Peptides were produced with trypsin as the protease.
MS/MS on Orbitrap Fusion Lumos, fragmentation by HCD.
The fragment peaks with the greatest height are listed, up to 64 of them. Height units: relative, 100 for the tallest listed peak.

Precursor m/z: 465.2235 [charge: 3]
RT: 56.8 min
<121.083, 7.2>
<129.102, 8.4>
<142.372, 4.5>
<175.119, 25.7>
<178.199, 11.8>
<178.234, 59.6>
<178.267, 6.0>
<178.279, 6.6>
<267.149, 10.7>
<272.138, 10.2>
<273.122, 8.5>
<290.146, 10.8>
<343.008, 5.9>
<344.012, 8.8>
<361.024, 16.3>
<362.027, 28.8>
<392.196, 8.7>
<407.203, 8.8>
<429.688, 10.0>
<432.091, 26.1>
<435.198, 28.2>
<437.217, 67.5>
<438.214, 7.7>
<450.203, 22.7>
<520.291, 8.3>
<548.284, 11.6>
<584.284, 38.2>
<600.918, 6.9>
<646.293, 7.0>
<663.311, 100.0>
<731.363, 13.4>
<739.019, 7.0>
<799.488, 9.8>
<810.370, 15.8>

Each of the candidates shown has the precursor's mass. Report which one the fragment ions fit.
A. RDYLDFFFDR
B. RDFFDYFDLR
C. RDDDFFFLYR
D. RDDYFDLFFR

RDYLDFFFDR, option A. Count of matched b and y ions: 10 for A, 2 for B, 2 for C and 2 for D.

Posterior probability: 0.99
Interpreted peaks: 175.119 is y(1) | 290.146 is y(2) | 437.217 is y(3) | 584.284 is y(4) | 731.363 is y(5) | 272.138 is b(2) | 435.198 is b(3) | 548.284 is b(4) | 663.311 is b(5) | 810.370 is b(6) | 273.122 is y(2)-17 | 646.293 is b(5)-17 | 407.203 is a(3) | 520.291 is a(4)